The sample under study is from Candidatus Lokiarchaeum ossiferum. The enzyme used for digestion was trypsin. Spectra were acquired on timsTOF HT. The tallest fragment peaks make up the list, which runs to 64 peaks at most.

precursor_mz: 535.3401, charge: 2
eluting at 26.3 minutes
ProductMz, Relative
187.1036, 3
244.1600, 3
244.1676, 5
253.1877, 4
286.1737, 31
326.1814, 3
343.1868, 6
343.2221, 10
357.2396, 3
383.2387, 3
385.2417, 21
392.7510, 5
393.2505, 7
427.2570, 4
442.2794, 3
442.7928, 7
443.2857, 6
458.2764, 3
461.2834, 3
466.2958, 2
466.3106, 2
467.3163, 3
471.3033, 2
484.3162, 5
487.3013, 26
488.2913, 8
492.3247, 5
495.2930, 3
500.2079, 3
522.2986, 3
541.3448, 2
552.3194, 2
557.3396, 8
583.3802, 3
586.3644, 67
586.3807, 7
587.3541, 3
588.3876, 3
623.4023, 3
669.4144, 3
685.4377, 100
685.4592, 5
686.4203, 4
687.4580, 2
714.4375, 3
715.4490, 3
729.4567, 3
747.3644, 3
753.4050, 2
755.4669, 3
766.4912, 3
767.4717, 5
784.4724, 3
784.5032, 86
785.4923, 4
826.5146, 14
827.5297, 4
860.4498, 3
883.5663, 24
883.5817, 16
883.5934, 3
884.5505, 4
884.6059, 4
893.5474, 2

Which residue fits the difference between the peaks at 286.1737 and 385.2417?
Measured gap 99.0680 versus residue mass 99.0684: a match to valine (V).

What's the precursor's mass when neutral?
1068.666 Da, found by subtracting 1.00728 from the m/z and multiplying the difference by 2.

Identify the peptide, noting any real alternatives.
SVVVVVSRPK
Confidence in the match: almost certain, 99%

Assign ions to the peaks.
[(244.1676, "y2"), (286.1737, "b3"), (343.2221, "y6^2+"), (383.2387, "y3-NH3"), (385.2417, "b4"), (392.7510, "y7^2+"), (442.2794, "int. VVSR"), (466.2958, "b5-H2O"), (484.3162, "b5"), (487.3013, "y4"), (583.3802, "b6"), (586.3644, "y5"), (685.4377, "y6"), (766.4912, "y7-H2O"), (767.4717, "y7-NH3"), (784.5032, "y7"), (826.5146, "b8"), (883.5663, "y8")]

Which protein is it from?
Uncharacterized protein (NEF87_003302, A0ABY6HXE3), residues 136 to 145.

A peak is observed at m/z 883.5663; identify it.
The ion y8 accounts for m/z 883.5663: the last 8 residues (VVVVSRPK), charge 1+.